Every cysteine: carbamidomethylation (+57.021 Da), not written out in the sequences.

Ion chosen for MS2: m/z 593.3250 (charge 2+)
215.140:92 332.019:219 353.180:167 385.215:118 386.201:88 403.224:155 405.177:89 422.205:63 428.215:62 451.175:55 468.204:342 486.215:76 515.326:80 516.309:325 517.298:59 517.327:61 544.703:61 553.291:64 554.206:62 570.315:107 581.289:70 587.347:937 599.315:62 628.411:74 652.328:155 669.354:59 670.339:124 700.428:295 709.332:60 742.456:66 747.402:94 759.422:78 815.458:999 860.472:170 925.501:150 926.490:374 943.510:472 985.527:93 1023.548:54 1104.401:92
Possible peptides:
1. ELQDLALQGAK, probability 0.99
Calculated monoisotopic mass: 1184.6401 Da; Precursor error: -3.9 ppm; Protein: Chromogranin-A (CHGA, P05059)
Assignments: 215.140 a2; 353.180 b3-H2O; 385.215 y4-H2O; 386.201 y4-NH3; 403.224 y4; 468.204 b4-H2O; 486.215 b4; 516.309 y5; 570.315 y6-NH3; 581.289 b5-H2O; 587.347 y6; 652.328 b6-H2O; 670.339 b6; 700.428 y7; 815.458 y8; 925.501 y9-H2O; 926.490 y9-NH3; 943.510 y9

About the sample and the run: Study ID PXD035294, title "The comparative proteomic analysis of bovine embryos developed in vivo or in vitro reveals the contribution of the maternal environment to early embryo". Taxon: Bos taurus. The study compares the proteome of bovine embryos developed in vivo (recovered from superovulated, inseminated donors) with embryos produced in vitro, to assess the maternal contribution to early development. Pools of 4 grade-1 embryos at five stages (4-6 cell, 8-12 cell, morula, compact morula, blastocyst) were analysed by label-free quantitative nanoLC-MS/MS, with 3-4 pools per origin and stage. Sample conditions: material: pool of 4 embryos; time: 4-6 cell stage. Digestion of the proteins employed trypsin. Mass spectrometer: timsTOF.